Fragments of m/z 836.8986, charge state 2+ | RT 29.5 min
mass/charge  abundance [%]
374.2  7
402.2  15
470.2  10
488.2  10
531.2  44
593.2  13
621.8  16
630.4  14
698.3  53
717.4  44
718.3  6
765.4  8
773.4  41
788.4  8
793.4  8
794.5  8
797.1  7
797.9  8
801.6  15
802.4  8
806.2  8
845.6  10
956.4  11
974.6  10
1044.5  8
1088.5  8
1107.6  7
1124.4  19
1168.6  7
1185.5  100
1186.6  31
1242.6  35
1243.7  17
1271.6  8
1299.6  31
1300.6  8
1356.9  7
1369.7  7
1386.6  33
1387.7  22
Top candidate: (+57.02)-TQSNPNEQSVELNR (70%)
Peak identities: y3 402.2; y4 531.2; y5 630.4; y6 717.4; y7 845.6; y8 974.6; y9 1088.5; y10 1185.5; y10^2 593.2; y11 1299.6; y12 1386.6; b3 374.2; b4 488.2; b8 956.4; b11 1271.6; y10-NH3 1168.6; y12-NH3 1369.7; b4-H2O 470.2; b10-H2O 1124.4; y6 isotope 718.3; y10 isotope 1186.6; y11 isotope 1300.6; y12 isotope 1387.7

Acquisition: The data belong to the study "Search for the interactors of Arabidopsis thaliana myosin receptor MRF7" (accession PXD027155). The sample is from Arabidopsis thaliana. Experimental condition: strain: Col-0; material: whole seedlings; genotype: overexpression of GFP-ΔMRF7 (lacking DUF593); treatment: GFP-Trap pull-down; time: 2 weeks; medium: half-strength MS agar; extract: GFP-Trap co-immunoprecipitate, in-gel trypsin digest. Peptides were produced with trypsin as the protease. Mass spectrometer LTQ Orbitrap Velos, fragmentation CID. Fragment m/z values are accurate only to about 0.5.